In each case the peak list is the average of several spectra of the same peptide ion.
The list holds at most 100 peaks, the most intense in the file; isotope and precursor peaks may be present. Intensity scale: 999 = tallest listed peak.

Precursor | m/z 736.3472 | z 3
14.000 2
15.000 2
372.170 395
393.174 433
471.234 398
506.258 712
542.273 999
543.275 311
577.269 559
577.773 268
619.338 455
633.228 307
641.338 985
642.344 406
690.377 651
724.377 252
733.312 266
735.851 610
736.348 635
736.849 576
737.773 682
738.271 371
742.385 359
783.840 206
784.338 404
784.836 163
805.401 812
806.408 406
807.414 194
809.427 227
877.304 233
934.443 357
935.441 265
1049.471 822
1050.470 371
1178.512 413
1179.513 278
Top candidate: LEEVAVTTGEEDEDALLDMK
Certainty: very strong
Competing matches: none found
Modified residues: none; Molecular formula: C92H151N21O39S; Calculated mass: 2206.0199 Da; Residues whose order the peaks leave open: L1-E3, T8-E10, D18-K20
Annotated peaks:
| m/z | ion |
|---|---|
| 372.170 | b3 |
| 393.174 | y3 |
| 471.234 | b4 |
| 506.258 | y4 |
| 542.273 | b5 |
| 543.275 | b5 isotope |
| 619.338 | y5 |
| 641.338 | b6 |
| 642.344 | b6 isotope |
| 690.377 | y6 |
| 724.377 | b7-H2O |
| 733.312 | y13++ |
| 742.385 | b7 |
| 783.840 | y14++ |
| 805.401 | y7 |
| 806.408 | y7 isotope |
| 807.414 | y7 2nd isotope |
| 934.443 | y8 |
| 935.441 | y8 isotope |
| 1049.471 | y9 |
| 1050.470 | y9 isotope |
| 1178.512 | y10 |
| 1179.513 | y10 isotope |

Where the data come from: The sample was sourced from Zea mays. Ion dissociation was performed by CID.